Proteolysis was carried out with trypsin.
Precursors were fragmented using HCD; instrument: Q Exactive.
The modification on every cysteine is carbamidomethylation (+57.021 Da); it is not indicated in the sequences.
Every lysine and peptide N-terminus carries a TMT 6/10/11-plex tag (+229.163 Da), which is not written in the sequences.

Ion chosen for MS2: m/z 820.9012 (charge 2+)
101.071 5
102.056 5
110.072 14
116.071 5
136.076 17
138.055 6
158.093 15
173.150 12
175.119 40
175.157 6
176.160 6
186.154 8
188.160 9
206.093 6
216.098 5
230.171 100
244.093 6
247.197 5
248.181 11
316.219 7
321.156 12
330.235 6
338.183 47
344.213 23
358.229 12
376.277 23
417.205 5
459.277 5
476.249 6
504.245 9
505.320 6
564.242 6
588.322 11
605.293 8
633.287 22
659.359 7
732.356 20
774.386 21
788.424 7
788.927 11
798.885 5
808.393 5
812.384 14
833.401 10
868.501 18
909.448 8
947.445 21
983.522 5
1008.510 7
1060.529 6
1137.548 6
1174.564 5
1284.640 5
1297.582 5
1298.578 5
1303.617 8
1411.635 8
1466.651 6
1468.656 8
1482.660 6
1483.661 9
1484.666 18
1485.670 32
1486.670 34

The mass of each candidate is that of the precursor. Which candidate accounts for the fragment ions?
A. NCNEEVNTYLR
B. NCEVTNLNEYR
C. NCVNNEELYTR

Best fit: B
Series b and y, matched ions: 6 for A, 16 for B and 6 for C.

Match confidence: 0.99
Marked peaks:
imm(E)	102.056
imm(Y)	136.076
y1-NH3	158.093
y1	175.119
internal TN	216.098
cleaved tag	230.171
internal NE	244.093
a1	316.219
y2-NH3	321.156
y2	338.183
b1	344.213
a2	476.249
b2	504.245
y4-NH3	564.242
a3	605.293
b3	633.287
b4	732.356
y6	808.393
precursor-NH3²⁺	812.384
b5	833.401
y7	909.448
b6	947.445
y8	1008.510
b7	1060.529
y9	1137.548
b8	1174.564
y10	1297.582
y10 M+1	1298.578
b9	1303.617